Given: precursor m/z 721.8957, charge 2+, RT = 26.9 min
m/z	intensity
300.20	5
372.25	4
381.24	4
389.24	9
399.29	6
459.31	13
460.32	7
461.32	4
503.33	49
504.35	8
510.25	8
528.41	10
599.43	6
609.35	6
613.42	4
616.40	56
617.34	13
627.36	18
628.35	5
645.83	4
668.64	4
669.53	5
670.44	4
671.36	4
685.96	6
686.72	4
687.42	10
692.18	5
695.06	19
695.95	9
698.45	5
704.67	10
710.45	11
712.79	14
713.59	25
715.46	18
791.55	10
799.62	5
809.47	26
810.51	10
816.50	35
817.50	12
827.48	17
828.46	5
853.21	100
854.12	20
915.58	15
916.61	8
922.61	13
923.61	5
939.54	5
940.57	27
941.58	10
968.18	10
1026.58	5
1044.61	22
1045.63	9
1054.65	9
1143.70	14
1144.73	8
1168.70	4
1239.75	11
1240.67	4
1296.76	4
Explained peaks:
- 389.24: y(4)
- 503.33: y(5) +N
- 616.40: y(6) +L
- 715.46: y(7) +V
- 816.50: y(8) +T
- 915.58: y(9) +V
- 1044.61: y(10) +E
- 1143.70: y(11) +V
- 300.20: b(3) +EAV
- 399.29: b(4) +V
- 528.41: b(5) +E
- 627.36: b(6) +V
- 827.48: b(8) +TV
- 940.57: b(9) +L
- 1054.65: b(10) +N
- 1168.70: b(11) +N
- 1239.75: b(12) +A
- 372.25: y(4)-NH3
- 698.45: y(7)-NH3
- 1026.58: y(10)-H2O
- 381.24: b(4)-H2O
- 510.25: b(5)-H2O
- 609.35: b(6)-H2O
- 710.45: b(7)-H2O
- 809.47: b(8)-H2O
- 922.61: b(9)-H2O
- 712.79: prec-H2O++
- 504.35: y(5) iso1
- 617.34: y(6) iso1
- 628.35: b(6) iso1
- 810.51: b(8)-H2O iso1
- 817.50: y(8) iso1
- 828.46: b(8) iso1
- 916.61: y(9) iso1
- 923.61: b(9)-H2O iso1
- 941.58: b(9) iso1
- 1045.63: y(10) iso1
- 1144.73: y(11) iso1
- 1240.67: b(12) iso1
Ranking:
1. EAVVEVTVLNNAGK (firm)
Modifications: none
Theoretical neutral mass: 1441.7777 Da
Precursor error: -0.6 ppm
Bonds covered: 10 of 13
Organism: Eubacterium limosum
Neutral mass: 1441.777 Da
Residues the ladder does not order: E1-V3, G13-K14

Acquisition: The sample derives from Eubacterium limosum. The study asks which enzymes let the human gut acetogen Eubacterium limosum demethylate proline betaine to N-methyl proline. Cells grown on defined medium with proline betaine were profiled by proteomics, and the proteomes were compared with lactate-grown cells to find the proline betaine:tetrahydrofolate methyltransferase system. Conditions of this sample: strain: ATCC 8486; material: cells; medium: defined medium with 50 mM proline betaine; treatment: growth substrate proline betaine. Digested with trypsin. Mass spectrometer used: Orbitrap Fusion. Fragments were measured at unit resolution, so match them within 0.5 m/z.